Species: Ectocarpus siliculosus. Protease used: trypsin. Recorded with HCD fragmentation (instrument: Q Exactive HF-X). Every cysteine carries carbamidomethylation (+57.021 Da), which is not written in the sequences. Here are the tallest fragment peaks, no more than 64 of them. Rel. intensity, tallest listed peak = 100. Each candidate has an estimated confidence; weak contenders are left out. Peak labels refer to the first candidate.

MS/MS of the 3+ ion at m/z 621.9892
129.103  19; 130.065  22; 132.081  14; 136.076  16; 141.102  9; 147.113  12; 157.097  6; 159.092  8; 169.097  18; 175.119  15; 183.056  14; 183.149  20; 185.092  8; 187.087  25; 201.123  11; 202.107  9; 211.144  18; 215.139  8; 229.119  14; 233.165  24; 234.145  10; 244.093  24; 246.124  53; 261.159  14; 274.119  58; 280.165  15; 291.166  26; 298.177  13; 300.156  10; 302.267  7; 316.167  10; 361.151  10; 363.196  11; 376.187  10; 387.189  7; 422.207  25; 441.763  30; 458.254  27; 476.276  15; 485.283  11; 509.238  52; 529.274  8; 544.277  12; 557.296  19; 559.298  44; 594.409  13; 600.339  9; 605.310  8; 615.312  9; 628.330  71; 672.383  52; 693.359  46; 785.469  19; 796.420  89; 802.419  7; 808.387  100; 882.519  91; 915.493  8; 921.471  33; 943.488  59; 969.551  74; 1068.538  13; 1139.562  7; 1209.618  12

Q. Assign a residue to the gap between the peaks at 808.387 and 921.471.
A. That is a gap of 113.084, so it matches leucine or isoleucine (L/I) (residue mass 113.084).

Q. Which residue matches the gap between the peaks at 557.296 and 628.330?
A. A residue mass of 71.037, that of alanine (A), matches the observed gap of 71.034.

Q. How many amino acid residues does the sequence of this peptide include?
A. 18 residues in total.

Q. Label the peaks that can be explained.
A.
y1 +K	147.113
y2 +S	234.145
y3 +G	291.166
y4 +M	422.207
y5 +S	509.238
y7 +AL	693.359
y8 +D	808.387
y9 +L	921.471
y10 +F	1068.538
b5	557.296
b6 +A	628.330
b7^2 +P	363.196
b8 +A	796.420
b9 +F	943.488
y1-18	129.103
a6	600.339
a9	915.493
internal LDA	300.156
internal PAF	316.167
internal FLD	376.187
internal DALS	387.189
internal PAFLD	544.277
internal PAFLDA	615.312

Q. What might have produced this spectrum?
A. KDDVVAPAFLDALSMGSK, confident, 99%
Further peaks fit a co-eluting peptide: SWSPLLTPWR (2+), giving y1 175.119, b2 274.119, b3 361.151, y3 458.254, y4 559.298, y5 672.383, y6 785.469, y7 882.519, y8 969.551